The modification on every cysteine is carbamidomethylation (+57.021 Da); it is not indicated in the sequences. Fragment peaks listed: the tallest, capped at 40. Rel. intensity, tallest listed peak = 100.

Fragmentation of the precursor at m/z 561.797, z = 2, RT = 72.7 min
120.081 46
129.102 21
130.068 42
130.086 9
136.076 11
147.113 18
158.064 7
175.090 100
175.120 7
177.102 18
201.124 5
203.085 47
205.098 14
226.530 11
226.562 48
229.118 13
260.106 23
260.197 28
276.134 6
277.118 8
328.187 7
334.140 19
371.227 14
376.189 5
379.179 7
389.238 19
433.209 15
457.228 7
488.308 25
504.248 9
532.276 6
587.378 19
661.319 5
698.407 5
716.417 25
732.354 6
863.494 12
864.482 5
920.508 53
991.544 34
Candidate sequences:
1) MAGFEVVELK	99%
PTMs: none | Elemental formula: C51H83N11O15S | Monoisotopic mass: 1121.5791 Da | Protein match: Probable glycine dehydrogenase (decarboxylating) subunit 2 (gcvPB, A0ABX5QRC0) | Taxon: Fervidobacterium changbaicum | Observed mass: 1121.579 Da | Order not fixed by the main ion series: none
Fragment matches:
120.081 46 imm F
129.102 21 y1-H2O
130.068 42 ?
130.086 9 y1-NH3
136.076 11 ?
147.113 18 y1
158.064 7 ?
175.090 100 a2
175.120 7 ?
177.102 18 internal-GF-CO
201.124 5 internal-EV-CO
203.085 47 b2
205.098 14 internal-GF
226.530 11 ?
226.562 48 ?
229.118 13 internal-EV
260.106 23 b3
260.197 28 y2
276.134 6 internal-AGF
277.118 8 internal-FE
328.187 7 internal-EVV
334.140 19 internal-GFE
371.227 14 y3-H2O
376.189 5 internal-FEV
379.179 7 ?
389.238 19 y3
433.209 15 internal-GFEV
457.228 7 internal-EVVE
488.308 25 y4
504.248 9 ?
532.276 6 ?
587.378 19 y5
661.319 5 ?
698.407 5 y6-H2O
716.417 25 y6
732.354 6 ?
863.494 12 y7
864.482 5 ?
920.508 53 y8
991.544 34 y9

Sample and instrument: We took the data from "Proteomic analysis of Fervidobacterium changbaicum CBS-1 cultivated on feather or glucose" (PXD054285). Source organism: Fervidobacterium changbaicum. Experimental condition: strain: CBS-1; genome: CP026721. The enzyme used for digestion was trypsin. Instrument for these spectra: Orbitrap Exploris 480.